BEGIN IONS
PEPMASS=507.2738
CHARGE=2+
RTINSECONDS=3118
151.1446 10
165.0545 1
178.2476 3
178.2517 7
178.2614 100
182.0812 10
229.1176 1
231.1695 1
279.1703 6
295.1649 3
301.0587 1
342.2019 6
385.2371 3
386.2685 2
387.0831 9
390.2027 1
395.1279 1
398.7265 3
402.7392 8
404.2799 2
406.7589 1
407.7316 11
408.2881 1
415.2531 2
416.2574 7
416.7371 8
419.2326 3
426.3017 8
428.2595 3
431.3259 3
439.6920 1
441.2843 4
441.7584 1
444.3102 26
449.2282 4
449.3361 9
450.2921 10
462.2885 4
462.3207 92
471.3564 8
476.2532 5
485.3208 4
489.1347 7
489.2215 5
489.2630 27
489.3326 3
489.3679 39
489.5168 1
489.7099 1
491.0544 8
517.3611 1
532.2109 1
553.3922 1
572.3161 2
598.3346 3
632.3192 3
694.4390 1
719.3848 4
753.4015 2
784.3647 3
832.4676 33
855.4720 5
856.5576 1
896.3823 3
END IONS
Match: GTSGIRFIY
Assignment confidence: fairly high, 90%
Modifications: none | Calculated monoisotopic mass: 1012.5342 Da | Source protein: Heterogeneous nuclear ribonucleoprotein H2 (HNRNPH2, P55795) | Position in protein: 39-47 | Order not shown by the fragments: G1-T2, S3-I5
Fragment matches: y1 at 182.0812 | y2 at 295.1649 | b8-H2O++ at 407.7316 | b8++ at 416.7371 | y7-H2O++ at 419.2326 | b6 at 572.3161 | y4 at 598.3346 | b7 at 719.3848 | b8 at 832.4676 | y7 at 855.4720

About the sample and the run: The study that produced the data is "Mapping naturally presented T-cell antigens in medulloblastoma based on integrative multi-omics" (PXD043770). In terms of species, the sample is from Homo sapiens. Data were acquired on peptides that had not been treated with a protease. Recorded with CID fragmentation (instrument: Orbitrap Fusion Lumos).